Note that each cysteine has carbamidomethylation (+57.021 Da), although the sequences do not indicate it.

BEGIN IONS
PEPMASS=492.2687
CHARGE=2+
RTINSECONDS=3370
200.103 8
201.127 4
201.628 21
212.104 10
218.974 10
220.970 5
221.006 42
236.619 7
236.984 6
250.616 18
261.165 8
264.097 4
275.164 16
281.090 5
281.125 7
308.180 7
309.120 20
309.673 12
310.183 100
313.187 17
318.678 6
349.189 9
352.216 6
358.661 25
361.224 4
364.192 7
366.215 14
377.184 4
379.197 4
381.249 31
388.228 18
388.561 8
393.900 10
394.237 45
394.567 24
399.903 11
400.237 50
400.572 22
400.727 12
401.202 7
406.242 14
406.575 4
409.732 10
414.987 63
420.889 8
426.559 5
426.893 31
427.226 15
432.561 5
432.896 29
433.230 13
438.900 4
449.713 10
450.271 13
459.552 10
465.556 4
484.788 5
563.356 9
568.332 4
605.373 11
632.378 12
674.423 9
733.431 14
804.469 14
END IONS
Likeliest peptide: IQAADPVNR
ID confidence: 85%
Chemical formula: C41H70N14O14 | Theoretical neutral mass: 982.5196 Da | Share of listed intensity explained: 5% | Protein's organism: Homo sapiens | Residues whose order the peaks leave open: I1-A3, A4-P6, V7-R9
Ions assigned:
| m/z | ion |
|---|---|
| 388.228 | y3 |
| 313.187 | b3 |
| 366.215 | b4-H2O |

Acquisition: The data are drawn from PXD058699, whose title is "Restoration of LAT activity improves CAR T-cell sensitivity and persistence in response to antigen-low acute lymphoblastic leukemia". Taxon: Homo sapiens. The sample: strain: Jurkat (CD22BBz CAR clone) co-incubated with NALM6; material: cells; time: 15 min co-incubation; extract: phosphopeptides (TiO2 and Fe-NTA enrichment); fraction: high pH fraction 11. Protease used: trypsin. Setup: Q Exactive HF-X, HCD.